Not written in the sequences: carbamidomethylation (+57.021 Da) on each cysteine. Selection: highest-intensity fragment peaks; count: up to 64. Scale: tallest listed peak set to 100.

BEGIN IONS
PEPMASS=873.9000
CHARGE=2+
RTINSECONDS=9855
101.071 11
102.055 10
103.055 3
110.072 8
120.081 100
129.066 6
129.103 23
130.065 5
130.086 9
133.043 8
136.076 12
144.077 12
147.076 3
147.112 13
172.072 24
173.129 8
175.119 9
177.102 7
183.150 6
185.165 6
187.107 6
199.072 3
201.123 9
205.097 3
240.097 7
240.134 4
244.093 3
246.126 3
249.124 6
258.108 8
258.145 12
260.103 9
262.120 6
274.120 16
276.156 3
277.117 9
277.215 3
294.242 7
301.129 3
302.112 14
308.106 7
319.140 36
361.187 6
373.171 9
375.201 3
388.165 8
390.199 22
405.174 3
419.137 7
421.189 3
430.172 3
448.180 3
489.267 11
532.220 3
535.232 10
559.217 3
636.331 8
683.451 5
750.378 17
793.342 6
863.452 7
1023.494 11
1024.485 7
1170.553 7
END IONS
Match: NGFEQFCINFVNEK isolated at M+1
Assignment confidence: 90%
Modified residues: only the fixed ones
Formula: C78H112N20O24S
Theoretical neutral mass: 1744.7879 Da
Cleavages seen: 12 of 13
Fragment ions:
101.071 immonium Q
102.055 immonium E
120.081 immonium F
129.103 y1-H2O
130.086 y1-NH3
133.043 immonium C(cam)
144.077 a2
147.112 y1
172.072 b2
177.102 int(GF-CO)
205.097 int(GF)
240.097 int(EQ-H2O)
244.093 int(NE)
246.126 int(CI-CO)
249.124 int(FE-CO)
258.108 int(EQ)
258.145 y2-H2O
262.120 int(NF)
274.120 int(CI)
276.156 y2
277.117 int(FE)
301.129 b3-H2O
302.112 b3-NH3
308.106 int(FC)
319.140 b3
361.187 int(NFV)
373.171 y3-NH3
375.201 int(INF)
388.165 int(CIN)
390.199 y3
405.174 int(FEQ)
421.189 int(FCI)
430.172 b4-H2O
448.180 b4
489.267 y4
535.232 int(FCIN)
559.217 b5-NH3
636.331 y5
750.378 y6
863.452 y7
1023.494 y8
1170.553 y9

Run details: The material is from Homo sapiens. Sample details: material: peripheral blood mononuclear cells; treatment: untreated control; extract: cytoplasmic proteins; method: LC-MS/MS, Q Exactive. Proteins were digested with trypsin. Fragmented by HCD.